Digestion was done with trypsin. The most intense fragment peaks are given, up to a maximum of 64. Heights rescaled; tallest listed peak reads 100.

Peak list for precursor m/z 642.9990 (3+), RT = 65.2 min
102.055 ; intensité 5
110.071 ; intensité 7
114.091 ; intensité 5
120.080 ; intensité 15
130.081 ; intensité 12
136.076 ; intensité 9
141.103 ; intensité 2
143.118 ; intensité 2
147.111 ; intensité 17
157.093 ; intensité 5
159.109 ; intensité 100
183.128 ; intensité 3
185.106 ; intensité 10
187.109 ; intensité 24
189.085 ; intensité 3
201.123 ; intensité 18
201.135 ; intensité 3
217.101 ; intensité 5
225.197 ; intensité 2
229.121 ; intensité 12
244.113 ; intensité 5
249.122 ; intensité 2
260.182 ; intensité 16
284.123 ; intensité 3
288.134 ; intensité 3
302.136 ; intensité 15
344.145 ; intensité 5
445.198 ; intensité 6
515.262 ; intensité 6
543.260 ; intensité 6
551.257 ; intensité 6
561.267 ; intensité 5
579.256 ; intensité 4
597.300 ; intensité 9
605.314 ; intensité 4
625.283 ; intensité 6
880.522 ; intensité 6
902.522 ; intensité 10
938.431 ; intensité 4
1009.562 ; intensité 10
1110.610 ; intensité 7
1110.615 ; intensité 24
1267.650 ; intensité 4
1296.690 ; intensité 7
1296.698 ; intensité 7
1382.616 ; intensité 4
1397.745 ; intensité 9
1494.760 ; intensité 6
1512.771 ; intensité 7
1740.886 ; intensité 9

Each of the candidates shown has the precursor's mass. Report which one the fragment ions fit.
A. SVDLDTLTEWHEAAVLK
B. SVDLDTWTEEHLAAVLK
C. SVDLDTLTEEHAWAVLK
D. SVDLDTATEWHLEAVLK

Pick B, SVDLDTWTEEHLAAVLK. Matching b and y ions: 7 for A, 10 for B, 7 for C and 7 for D.

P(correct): 0.99
Fragment assignments:
ion	m/z
immonium E	102.055
immonium H	110.071
y1	147.111
b2	187.109
b3-H2O	284.123
b3	302.136
DLD internal	344.145
y8	880.522
y9	1009.562
y10	1110.615
y11	1296.698
y12	1397.745
y13-H2O	1494.760
y13	1512.771
y15	1740.886